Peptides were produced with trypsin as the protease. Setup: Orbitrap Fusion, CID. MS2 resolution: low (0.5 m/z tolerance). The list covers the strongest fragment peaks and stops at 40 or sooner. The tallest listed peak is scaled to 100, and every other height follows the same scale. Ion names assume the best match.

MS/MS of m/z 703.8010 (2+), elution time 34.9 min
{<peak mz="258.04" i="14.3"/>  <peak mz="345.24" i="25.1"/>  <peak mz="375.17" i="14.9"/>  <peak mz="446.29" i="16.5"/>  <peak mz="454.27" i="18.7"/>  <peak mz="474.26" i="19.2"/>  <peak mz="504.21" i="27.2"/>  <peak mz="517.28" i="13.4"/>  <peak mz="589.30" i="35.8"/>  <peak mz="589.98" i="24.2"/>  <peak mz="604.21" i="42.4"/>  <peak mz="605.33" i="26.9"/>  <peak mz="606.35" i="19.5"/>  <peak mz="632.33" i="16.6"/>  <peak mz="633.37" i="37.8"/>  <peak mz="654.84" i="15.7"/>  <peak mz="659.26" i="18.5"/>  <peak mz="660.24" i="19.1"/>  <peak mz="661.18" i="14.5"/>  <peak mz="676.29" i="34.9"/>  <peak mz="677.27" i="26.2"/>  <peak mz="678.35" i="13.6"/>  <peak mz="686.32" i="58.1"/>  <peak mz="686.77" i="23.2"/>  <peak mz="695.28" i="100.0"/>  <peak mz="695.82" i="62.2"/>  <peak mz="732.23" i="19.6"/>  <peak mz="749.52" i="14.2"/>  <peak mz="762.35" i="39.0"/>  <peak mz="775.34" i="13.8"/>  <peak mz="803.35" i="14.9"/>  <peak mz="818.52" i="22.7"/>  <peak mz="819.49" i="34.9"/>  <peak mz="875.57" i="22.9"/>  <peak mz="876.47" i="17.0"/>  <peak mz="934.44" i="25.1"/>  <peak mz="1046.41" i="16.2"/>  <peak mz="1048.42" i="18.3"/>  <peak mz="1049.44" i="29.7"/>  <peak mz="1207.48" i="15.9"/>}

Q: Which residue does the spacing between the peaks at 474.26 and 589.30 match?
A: They sit 115.04 apart, and that matches aspartate (D) (residue mass 115.03).

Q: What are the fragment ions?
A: y3+ 345.24, y4+ 446.29, y5+ 517.28, y6+ 632.33, y8+ 818.52, y10+ 1048.42, y12++ 604.21, b3+ 258.04, b5+ 474.26, b6+ 589.30, b8+ 775.34, p-H2O++ 695.28

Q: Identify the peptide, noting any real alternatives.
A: {"AEGTDDGEDATGLR": "99%"}

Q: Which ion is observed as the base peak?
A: The annotation at m/z 695.28 is p-H2O++, which stands for the whole peptide after loss of water.